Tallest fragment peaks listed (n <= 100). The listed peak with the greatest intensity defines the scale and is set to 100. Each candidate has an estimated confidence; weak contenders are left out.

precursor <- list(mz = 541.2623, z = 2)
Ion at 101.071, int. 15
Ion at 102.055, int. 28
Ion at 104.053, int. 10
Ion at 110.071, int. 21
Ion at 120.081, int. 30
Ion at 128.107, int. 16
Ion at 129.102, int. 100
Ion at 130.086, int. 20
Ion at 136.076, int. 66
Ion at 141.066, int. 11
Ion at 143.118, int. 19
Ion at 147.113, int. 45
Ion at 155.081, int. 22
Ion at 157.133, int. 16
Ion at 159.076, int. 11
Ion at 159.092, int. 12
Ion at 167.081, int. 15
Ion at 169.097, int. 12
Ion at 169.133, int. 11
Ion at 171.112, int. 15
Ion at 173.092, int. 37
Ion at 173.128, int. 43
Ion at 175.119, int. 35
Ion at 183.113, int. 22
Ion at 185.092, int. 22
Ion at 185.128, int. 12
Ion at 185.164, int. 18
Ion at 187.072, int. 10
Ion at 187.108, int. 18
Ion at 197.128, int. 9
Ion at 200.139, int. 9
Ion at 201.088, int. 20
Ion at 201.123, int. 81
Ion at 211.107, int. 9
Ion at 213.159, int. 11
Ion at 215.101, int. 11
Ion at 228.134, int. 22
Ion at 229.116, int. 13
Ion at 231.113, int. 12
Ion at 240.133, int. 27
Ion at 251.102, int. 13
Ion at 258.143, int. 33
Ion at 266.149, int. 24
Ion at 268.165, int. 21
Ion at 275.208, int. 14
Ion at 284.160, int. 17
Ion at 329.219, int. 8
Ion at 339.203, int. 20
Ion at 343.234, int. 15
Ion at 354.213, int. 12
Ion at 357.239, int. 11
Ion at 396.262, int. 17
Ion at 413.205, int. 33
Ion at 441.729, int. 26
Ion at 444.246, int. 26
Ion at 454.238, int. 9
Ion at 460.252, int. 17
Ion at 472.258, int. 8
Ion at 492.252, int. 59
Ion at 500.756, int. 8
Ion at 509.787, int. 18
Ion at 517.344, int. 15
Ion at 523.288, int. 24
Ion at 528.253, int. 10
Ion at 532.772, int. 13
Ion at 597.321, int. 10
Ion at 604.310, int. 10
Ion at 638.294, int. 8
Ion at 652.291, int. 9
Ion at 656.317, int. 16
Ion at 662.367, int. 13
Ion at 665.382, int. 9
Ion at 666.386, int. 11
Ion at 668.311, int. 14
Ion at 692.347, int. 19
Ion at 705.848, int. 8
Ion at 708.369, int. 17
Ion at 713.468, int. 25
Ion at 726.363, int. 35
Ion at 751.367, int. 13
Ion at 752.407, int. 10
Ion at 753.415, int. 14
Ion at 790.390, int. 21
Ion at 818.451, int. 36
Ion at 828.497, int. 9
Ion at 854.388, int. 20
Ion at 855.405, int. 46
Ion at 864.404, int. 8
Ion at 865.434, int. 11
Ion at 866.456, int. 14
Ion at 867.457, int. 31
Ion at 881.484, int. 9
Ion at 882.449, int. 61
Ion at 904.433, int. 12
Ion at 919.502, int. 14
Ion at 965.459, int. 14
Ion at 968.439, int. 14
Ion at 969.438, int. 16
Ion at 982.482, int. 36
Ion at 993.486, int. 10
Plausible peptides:
* INWM(+15.99)M(+15.99)NIK (90%)
Calculated monoisotopic mass: 1080.5096 Da; Backbone bonds with an ion: 4 of 7; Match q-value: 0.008; Residues the ladder does not order: M4-I7
Peak annotations:
mz,ion
104.05,M immonium
129.10,y1-H2O
130.09,y1-NH3
147.11,y1
159.09,W immonium
200.14,a2
211.11,b2-NH3
228.13,b2
604.31,y5-CH4SO
668.31,y5
790.39,y6-CH4SO
854.39,y6
904.43,y7-CH4SO
968.44,y7
969.44,y7 M+1

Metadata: Cleavage enzyme: trypsin. Tandem mass spectra were obtained on Orbitrap Exploris 480 by means of HCD fragmentation.